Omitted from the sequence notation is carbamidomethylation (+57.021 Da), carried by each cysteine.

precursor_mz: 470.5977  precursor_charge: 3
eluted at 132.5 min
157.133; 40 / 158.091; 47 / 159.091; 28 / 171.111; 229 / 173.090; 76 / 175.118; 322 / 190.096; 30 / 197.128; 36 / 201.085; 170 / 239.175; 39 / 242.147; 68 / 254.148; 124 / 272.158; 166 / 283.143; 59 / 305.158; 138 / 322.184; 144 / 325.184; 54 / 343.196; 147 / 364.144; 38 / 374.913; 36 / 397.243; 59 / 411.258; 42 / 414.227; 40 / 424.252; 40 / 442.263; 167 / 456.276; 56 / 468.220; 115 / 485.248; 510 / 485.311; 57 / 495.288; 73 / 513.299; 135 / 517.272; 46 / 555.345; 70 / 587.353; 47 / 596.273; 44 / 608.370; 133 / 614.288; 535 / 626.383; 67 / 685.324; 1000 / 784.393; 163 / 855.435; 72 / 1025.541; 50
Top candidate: VALTGLAVAEYFR, 98%
PTMs: none; Calculated mass: 1408.7715 Da; Error: -0.1 ppm; Explained intensity: 83%; Bonds covered: 10 of 12; Observed mass: 1408.771 Da; Residues the ladder does not order: V1-A2, L3-T4
Matched peaks: 685.324 [y5], 614.288 [y4], 485.248 [y3], 175.118 [y1], 171.111 [b2], 201.085 [internal AE], 442.263 [b5], 272.158 [internal LTG], 784.393 [y6], 343.196 [internal ALTG], 322.184 [y2], 305.158 [y2-NH3], 608.370 [b7-H2O], 254.148 [internal LTG-H2O], 468.220 [y3-NH3], 173.090 [internal AE-CO], 855.435 [y7], 555.345 [b6], 242.147 [internal GLA], 626.383 [b7], 1025.541 [y9], 158.091 [y1-NH3], 596.273 [y4-H2O], 424.252 [b5-H2O]

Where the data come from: The protein sample was treated with trypsin for digestion. Acquisition was done on Q Exactive.